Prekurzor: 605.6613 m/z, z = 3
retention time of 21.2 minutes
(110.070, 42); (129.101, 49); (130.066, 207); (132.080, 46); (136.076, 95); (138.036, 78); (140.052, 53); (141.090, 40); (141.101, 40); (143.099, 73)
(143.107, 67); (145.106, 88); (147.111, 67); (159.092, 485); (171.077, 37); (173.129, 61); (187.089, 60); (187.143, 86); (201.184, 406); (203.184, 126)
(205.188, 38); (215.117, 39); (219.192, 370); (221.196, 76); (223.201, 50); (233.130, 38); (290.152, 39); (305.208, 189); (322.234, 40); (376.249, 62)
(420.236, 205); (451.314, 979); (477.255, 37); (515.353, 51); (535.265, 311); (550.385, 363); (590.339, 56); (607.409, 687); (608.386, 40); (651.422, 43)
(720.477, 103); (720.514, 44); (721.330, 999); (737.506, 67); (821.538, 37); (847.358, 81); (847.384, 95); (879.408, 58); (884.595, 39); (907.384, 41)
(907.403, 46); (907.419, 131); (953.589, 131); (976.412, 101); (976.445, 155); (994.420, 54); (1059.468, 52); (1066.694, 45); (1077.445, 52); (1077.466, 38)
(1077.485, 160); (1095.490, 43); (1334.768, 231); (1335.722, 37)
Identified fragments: {"Imm-W": 159.092, "b1": 420.236, "y1": 451.314, "b2": 535.265, "y2": 550.385, "y3": 607.409, "b4": 721.330, "y5": 821.538, "a5": 879.408, "b5": 907.403, "b6-H2O": 976.445, "b7-H2O": 1077.485, "b7": 1095.490}
Hits: {"(itraq8)-DDADWSTLGVK(itraq8)": "almost certain, 99%"}
Modified residues: an iTRAQ 8-plex tag on the N-terminus and an iTRAQ 8-plex tag on K11
Formula: C66[13C]14H127N19[15N]2O26
Measured neutral mass: 1813.962 Da
Order taken from the database: A3-D4

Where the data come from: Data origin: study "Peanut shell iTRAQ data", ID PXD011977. organism=Arachis hypogaea. Sample conditions: run type: fraction series; material: shell; extract: high-pH reversed-phase peptide fraction; itraq channels: mixed treatment conditions. Proteolytic enzyme: trypsin. Instrument for these spectra: TripleTOF 5600.